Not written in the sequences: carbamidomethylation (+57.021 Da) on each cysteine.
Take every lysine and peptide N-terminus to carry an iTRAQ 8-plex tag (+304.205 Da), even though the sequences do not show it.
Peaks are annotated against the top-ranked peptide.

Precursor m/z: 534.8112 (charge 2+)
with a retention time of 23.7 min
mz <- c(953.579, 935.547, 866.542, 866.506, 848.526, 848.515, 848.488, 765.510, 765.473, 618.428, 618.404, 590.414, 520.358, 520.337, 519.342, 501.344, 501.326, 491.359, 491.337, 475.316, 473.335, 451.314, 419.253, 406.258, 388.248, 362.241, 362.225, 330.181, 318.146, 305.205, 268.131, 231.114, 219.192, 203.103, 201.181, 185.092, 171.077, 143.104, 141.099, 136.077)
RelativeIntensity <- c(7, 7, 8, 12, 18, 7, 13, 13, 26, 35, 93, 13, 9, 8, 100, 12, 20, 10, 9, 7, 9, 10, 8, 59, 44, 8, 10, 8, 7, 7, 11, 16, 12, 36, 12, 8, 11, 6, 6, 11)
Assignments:
- y2 +SP, 203.103
- b1 +T, 406.258
- b2 +I, 519.342
- b3 +V, 618.404
- b4 +F, 765.473
- b5 +T, 866.542
- b6 +S, 953.579
- y2-H2O, 185.092
- b2-H2O, 501.326
- b5-H2O, 848.515
- b6-H2O, 935.547
- a3, 590.414
Candidate peptides:
1) TIVFTSP | near certain
Mods: only the fixed ones
Elemental formula: C43[13C]7H81N10[15N]O14
Theoretical neutral mass: 1067.6170 Da
Precursor mass error: -8.5 ppm
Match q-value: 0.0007
Neutral mass: 1067.608 Da
Order taken from the database: none

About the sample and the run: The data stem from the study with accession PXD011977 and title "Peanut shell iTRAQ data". The material is from Arachis hypogaea. Conditions of this sample: run type: fraction series; material: shell; extract: high-pH reversed-phase peptide fraction; itraq channels: mixed treatment conditions. Protease used: trypsin. MS instrument: TripleTOF 5600.